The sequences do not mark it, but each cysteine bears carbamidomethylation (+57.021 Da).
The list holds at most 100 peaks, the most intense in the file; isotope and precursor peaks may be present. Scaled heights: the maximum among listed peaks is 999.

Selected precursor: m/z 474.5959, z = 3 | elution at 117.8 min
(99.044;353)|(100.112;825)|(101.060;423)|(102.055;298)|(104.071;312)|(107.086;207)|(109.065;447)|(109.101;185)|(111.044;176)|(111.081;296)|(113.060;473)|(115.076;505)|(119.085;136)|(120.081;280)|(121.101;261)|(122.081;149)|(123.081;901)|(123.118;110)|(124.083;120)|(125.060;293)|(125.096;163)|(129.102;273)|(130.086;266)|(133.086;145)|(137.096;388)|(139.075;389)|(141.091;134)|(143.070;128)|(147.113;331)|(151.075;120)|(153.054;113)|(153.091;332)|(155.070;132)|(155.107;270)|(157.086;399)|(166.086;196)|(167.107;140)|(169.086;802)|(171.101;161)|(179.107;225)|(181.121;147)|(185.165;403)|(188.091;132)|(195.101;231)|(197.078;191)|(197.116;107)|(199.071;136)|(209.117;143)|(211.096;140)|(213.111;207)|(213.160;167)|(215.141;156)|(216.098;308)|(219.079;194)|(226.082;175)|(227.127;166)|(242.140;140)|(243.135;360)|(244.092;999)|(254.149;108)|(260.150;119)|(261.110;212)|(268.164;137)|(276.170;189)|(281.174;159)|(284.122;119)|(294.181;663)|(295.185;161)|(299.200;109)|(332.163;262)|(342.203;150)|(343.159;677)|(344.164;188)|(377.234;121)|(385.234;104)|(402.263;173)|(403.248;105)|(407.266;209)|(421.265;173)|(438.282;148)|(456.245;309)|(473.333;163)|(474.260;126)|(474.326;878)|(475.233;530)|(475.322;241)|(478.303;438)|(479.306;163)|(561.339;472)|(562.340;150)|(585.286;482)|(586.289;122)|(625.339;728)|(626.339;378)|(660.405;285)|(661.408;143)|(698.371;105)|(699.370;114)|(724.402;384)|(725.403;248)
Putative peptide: NEVLEIVM[Oxidation]AIFK (0.99)
Modified residues: oxidation on M8 | Formula: C65H108N14O19S | Calculated monoisotopic mass: 1420.7636 Da | Precursor mass error: +1.6 ppm | Share of listed intensity explained: 36% | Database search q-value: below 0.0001 | Protein match: Recoverin (Rcvrn, P34057) | Location: 120-131 | Taxon: Mus musculus
Peak identities: 147.11 = y1, 294.18 = y2, 407.27 = y3, 478.30 = y4, 625.34 = y5, 724.40 = y6, 244.09 = b2, 343.16 = b3, 456.25 = b4, 585.29 = b5, 698.37 = b6, 129.10 = y1-H2O, 130.09 = y1-NH3, 276.17 = y2-H2O, 561.34 = y5-CH4SO, 660.41 = y6-CH4SO, 226.08 = b2-H2O, 216.10 = a2, 332.16 = int M[Oxidation]AI, 342.20 = int EVL, 102.06 = E immonium, 120.08 = F immonium, 295.19 = y2 13C, 344.16 = b3 13C, 479.31 = y4 13C, 562.34 = y5-CH4SO 13C, 586.29 = b5 13C, 626.34 = y5 13C, 661.41 = y6-CH4SO 13C, 725.40 = y6 13C

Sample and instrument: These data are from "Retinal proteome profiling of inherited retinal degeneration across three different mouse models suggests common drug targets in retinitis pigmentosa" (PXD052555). Derived from Mus musculus. Sample conditions: material: retina; genotype: wild type; health: healthy; time: postnatal day 38; setting: dark rearing to postnatal day 28, then cyclic light rearing for 9 days; sex: female. Enzyme: trypsin. These are HCD spectra acquired on Q Exactive.